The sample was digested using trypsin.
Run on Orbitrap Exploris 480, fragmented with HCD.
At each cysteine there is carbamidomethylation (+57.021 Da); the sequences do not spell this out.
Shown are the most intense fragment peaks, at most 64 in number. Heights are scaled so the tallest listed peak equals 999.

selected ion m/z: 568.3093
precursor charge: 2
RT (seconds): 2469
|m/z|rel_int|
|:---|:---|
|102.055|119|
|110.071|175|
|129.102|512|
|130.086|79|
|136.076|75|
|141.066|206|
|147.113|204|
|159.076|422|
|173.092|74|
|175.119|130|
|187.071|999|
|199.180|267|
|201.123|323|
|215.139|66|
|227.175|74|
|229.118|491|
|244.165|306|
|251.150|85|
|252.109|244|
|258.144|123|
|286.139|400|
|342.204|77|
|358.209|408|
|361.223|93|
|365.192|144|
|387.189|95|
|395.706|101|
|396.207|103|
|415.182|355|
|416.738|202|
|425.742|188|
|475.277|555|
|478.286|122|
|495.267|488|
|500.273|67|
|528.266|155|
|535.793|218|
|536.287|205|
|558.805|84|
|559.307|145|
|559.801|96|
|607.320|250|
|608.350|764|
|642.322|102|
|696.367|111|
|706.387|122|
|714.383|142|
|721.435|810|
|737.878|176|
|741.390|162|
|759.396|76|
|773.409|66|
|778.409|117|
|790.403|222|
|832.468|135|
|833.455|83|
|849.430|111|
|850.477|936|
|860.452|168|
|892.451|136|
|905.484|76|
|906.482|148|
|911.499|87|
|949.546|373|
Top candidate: GEVEIIHNPK, 99%
Elemental formula: C50H82N14O16; Calculated monoisotopic mass: 1134.6033 Da; Precursor error: +0.6 ppm; Explained intensity: 77%; Cleavages seen: 8 of 9; Order not shown by the fragments: G1-E2
Peak identities:
102.055: imm(E)
110.071: imm(H)
129.102: y1-H2O+
130.086: y1-NH3+
147.113: y1+
159.076: a2+
187.071: b2+
199.180: int II-CO
201.123: int EV-CO
227.175: int II
229.118: int EV
244.165: y2+
251.150: int IH
252.109: int HN
258.144: a3+
286.139: b3+
342.204: int VEI
358.209: y3+
361.223: y6++
365.192: int IHN
387.189: a4+
415.182: b4+
416.738: y7-H2O++
425.742: y7++
475.277: y8++
495.267: y4+
500.273: a5+
528.266: b5+
559.307: parent-H2O++
559.801: parent-NH3++
608.350: y5+
721.435: y6+
778.409: b7+
832.468: y7-H2O+
833.455: y7-NH3+
850.477: y7+
892.451: b8+
949.546: y8+